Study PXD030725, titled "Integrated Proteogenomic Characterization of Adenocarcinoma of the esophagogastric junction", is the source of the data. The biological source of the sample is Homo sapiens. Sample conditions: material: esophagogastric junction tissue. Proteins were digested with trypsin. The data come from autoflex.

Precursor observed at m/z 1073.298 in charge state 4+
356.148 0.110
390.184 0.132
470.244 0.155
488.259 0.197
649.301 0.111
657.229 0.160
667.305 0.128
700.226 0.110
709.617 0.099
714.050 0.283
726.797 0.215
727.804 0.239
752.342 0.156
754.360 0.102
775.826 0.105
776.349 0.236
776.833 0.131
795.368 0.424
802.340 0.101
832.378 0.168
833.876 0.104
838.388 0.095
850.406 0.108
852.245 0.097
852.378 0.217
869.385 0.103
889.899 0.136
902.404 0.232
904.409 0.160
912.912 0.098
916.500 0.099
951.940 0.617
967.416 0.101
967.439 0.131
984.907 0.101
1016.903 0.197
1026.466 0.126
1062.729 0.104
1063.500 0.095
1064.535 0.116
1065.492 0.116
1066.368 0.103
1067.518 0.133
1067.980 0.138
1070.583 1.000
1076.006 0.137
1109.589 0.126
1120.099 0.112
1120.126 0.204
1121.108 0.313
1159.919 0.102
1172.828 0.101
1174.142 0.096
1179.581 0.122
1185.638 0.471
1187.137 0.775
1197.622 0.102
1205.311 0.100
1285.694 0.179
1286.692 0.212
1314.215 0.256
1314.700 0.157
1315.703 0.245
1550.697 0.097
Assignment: VTYMTAQGDPEEEVIGTVMVPGSQNNLLLKPLLPDTEYK - strong, 90%
Chemical formula: C190H305N45O63S2 | Share of listed intensity explained: 31% | Cleavages seen: 11 of 38 | Protein match: Collagen alpha-1(XIV) chain (COL14A1, Q05707) | Position in protein: 767-805 | Organism: Homo sapiens | Stretches of unproven order: V1-A6, P10-V14, T17-V18, P21-L33, P34-K39
Interpreted peaks: {"649.301": "b6-H2O", "667.305": "b6", "714.050": "y19^3", "752.342": "y6", "795.368": "b7", "852.378": "b8", "967.416": "b9", "1070.583": "y19^2", "1120.126": "y20^2", "1185.638": "y21^2", "1285.694": "y23^2", "1314.215": "y24^2", "1550.697": "b14"}